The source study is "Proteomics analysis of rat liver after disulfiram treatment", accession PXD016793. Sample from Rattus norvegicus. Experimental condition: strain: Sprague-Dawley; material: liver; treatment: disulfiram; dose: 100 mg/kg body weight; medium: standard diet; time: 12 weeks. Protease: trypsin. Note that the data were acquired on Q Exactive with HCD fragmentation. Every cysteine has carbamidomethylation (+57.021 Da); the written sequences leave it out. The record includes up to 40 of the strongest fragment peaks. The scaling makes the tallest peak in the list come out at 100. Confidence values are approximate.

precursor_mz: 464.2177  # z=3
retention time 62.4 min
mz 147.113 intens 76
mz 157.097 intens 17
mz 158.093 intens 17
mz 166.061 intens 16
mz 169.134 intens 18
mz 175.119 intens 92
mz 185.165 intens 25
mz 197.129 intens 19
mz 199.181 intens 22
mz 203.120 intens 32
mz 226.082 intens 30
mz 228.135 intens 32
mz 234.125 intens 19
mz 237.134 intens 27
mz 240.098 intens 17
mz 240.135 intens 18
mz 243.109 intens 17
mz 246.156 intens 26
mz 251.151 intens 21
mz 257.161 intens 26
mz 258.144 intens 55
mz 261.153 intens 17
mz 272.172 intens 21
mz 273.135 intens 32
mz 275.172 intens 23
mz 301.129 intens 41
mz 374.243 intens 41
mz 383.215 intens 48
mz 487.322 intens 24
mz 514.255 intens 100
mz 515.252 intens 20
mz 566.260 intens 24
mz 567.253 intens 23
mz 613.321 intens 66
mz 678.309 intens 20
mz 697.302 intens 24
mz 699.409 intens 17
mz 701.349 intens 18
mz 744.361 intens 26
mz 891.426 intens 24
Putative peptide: NQQEFMVMHAR [secure]
PTMs: none
Precursor error: +2.2 ppm
Explained intensity: 38%
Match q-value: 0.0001
Peaks accounted for: y1-NH3 at 158.093, y1 at 175.119, b2-NH3 at 226.082, b2 at 243.109, y2 at 246.156, y3 at 383.215, y4 at 514.255, y9-NH3++ at 566.260, y5 at 613.321, y6 at 744.361, y7 at 891.426